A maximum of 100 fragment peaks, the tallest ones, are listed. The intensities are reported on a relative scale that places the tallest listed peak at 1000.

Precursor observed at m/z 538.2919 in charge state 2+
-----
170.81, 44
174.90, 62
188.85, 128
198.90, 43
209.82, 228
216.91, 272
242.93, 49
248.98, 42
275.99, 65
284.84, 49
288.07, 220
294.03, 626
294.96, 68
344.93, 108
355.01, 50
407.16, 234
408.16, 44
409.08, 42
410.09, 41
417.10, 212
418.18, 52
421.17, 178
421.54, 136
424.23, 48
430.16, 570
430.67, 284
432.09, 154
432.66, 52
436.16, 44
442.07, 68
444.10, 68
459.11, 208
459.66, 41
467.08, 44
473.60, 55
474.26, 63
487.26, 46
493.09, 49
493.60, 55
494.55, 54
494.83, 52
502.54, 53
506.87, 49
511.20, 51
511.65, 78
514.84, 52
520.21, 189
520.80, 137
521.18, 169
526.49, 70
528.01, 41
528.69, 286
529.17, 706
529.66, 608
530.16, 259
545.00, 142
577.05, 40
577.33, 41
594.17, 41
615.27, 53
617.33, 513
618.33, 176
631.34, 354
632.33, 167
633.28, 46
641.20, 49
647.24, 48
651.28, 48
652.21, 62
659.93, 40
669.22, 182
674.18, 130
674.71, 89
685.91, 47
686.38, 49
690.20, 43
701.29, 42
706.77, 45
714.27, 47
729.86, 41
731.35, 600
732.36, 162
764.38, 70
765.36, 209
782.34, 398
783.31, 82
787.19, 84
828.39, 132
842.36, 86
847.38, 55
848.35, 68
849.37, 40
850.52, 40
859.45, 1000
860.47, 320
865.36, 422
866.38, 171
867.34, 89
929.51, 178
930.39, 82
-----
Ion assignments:
m/z 294.03: y_2
m/z 407.16: y_3
m/z 520.21: y_4
m/z 617.33: y_5
m/z 731.35: y_6
m/z 859.45: y_7
m/z 430.16: y_7 2+
m/z 216.91: b_2
m/z 344.93: b_3
m/z 459.11: b_4
m/z 669.22: b_6
m/z 782.34: b_7
m/z 929.51: b_8
m/z 842.36: y_7-NH3
m/z 198.90: b_2-H2O
m/z 442.07: b_4-NH3
m/z 651.28: b_6-H2O
m/z 652.21: b_6-NH3
m/z 764.38: b_7-H2O
m/z 765.36: b_7-NH3
m/z 641.20: a_6
m/z 529.17: precursor-H2O 2+
m/z 408.16: y_3 M+1
m/z 618.33: y_5 M+1
m/z 732.36: y_6 M+1
m/z 783.31: b_7 M+1
m/z 860.47: y_7 M+1
m/z 930.39: b_8 M+1
ID: SEQNPLIFK
Probability: 0.99
Chemical formula: C49H78N12O15; Theoretical neutral mass: 1074.5710 Da; Explained intensity: 50%; Bond coverage: 7 of 8; Residues the ladder does not order: S1-E2

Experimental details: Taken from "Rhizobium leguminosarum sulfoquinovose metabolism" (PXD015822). The origin of the sample is Rhizobium cf. leguminosarum. The sample: material: whole cell lysate; treatment: sulfoquinovose. The proteins were cleaved with trypsin. Peptides were fragmented with CID and the spectra were recorded on LTQ Orbitrap Elite. The fragment scans are low resolution (about ±0.5 m/z).